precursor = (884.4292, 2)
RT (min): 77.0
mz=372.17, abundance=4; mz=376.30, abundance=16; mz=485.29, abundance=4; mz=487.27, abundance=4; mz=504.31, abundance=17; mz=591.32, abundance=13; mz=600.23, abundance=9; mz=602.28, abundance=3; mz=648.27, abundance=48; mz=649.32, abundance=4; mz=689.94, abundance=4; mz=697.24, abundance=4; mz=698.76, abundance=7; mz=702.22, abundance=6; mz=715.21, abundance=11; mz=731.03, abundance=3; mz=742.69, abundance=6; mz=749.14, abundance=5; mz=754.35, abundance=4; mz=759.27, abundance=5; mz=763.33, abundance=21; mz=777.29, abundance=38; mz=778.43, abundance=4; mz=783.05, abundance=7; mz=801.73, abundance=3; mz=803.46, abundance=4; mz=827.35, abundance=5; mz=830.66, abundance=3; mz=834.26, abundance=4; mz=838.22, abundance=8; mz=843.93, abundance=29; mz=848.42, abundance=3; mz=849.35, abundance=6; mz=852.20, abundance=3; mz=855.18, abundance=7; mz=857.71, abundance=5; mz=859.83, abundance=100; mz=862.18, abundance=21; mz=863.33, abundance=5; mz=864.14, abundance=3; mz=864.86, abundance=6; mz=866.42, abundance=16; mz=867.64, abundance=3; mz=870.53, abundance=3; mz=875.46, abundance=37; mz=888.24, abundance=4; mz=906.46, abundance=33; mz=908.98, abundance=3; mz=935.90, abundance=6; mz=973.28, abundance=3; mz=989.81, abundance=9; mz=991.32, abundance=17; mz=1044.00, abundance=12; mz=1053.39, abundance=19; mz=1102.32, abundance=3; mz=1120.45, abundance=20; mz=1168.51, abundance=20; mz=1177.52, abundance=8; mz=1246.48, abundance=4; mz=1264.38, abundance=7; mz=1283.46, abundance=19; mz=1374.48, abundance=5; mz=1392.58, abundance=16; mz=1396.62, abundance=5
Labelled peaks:
y1 +K[TMT6plex] 376.30
y2 +Q 504.31
y3 +S 591.32
y4 +G 648.27
y5 +E 777.29
y6 +E 906.46
y7 +F 1053.39
y8 +D 1168.51
y9 +D 1283.46
y10 +L 1396.62
y10++ 698.76
y11++ +E 763.33
b3 +LEE 372.17
b4 +L 485.29
b5 +D 600.23
b6 +D 715.21
b7 +F 862.18
b8 +E 991.32
b9 +E 1120.45
b10 +G 1177.52
b11 +S 1264.38
b12 +Q 1392.58
y2-NH3 487.27
y5-H2O 759.27
b6-H2O 697.24
b8-H2O 973.28
b9-H2O 1102.32
b11-H2O 1246.48
b12-H2O 1374.48
precursor-H2O++ 875.46
y4 M+1 649.32
y5 M+1 778.43
b7 M+1 863.33
Ranking: {"LEELDDFEEGSQK[TMT6plex]": "99%"}
Chemical formula: C73[13C]4H119N16[15N]O30
Theoretical neutral mass: 1766.8413 Da
Error: +1.4 ppm
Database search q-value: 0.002
Protein match: VPS35 endosomal protein-sorting factor-like (Vps35l, Q8BWQ6)
Position in protein: 162-174
Precursor neutral mass: 1766.844 Da

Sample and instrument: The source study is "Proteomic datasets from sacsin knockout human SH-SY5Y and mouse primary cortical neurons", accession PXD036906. organism=Mus musculus. Enzymatic digestion was performed using trypsin. Fragmentation method: CID. MS2 resolution: low (0.5 m/z tolerance).